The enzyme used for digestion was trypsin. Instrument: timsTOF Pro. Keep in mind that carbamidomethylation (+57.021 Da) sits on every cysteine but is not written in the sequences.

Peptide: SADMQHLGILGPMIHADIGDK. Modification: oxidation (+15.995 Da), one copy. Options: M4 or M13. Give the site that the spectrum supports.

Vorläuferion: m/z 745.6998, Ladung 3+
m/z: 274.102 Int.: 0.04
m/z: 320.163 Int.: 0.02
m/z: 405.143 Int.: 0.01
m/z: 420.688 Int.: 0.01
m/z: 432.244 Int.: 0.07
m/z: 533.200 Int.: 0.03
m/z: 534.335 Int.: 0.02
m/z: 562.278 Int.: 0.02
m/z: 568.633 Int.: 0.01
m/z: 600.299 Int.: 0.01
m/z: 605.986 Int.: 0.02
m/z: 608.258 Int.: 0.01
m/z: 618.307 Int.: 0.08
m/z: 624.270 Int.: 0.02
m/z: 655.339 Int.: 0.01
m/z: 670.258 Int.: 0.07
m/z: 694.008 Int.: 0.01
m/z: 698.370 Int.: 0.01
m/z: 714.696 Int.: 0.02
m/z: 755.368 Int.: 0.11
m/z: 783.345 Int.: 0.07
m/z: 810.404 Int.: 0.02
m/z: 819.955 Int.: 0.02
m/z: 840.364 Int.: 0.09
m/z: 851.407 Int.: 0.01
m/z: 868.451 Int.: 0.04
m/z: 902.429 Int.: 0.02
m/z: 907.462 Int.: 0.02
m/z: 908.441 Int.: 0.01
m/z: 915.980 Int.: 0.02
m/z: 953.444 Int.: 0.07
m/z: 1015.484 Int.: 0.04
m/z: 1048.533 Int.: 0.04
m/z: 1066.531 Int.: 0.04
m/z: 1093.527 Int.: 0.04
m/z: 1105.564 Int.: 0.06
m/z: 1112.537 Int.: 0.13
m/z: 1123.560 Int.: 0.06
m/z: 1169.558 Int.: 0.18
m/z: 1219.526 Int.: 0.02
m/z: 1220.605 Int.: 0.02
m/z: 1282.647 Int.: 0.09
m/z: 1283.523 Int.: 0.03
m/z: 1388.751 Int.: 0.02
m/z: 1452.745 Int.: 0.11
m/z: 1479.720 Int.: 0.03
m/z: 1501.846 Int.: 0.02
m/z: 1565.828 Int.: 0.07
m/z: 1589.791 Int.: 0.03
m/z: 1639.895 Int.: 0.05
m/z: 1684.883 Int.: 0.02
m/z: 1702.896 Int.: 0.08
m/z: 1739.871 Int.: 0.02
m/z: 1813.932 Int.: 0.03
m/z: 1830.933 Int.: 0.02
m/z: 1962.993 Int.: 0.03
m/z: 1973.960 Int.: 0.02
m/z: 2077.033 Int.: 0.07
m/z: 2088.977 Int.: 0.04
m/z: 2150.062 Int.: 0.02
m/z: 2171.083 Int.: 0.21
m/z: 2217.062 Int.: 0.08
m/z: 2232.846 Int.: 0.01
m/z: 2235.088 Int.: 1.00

SADMQHLGILGPM[Oxidation]IHADIGDK, modified at M13. Localization to M13 is in line with y10 at 1112.537, y11 at 1169.558 and y14 at 1452.745; localization to M4 is not.

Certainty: 0.99
Matched peaks: 274.10 is b3, 405.14 is b4, 420.69 is b8^2, 432.24 is y4, 533.20 is b5, 562.28 is b11^2, 600.30 is y6-H2O, 618.31 is y6, 670.26 is b6, 698.37 is y13^2, 755.37 is y7, 783.35 is b7, 840.36 is b8, 868.45 is y8, 902.43 is b17^2, 907.46 is y17-NH3^2, 915.98 is y17^2, 953.44 is b9, 1015.48 is y9, 1048.53 is b10-H2O, 1066.53 is b10, 1105.56 is y11-CH4SO, 1112.54 is y10, 1123.56 is b11, 1169.56 is y11, 1220.61 is b12, 1282.65 is y12, 1388.75 is y14-CH4SO, 1452.75 is y14, 1565.83 is y15, 1684.88 is y16-H2O, 1702.90 is y16, 1813.93 is y17-NH3, 1830.93 is y17, 1973.96 is b19, 2077.03 is y19, 2088.98 is b20, 2235.09 is parent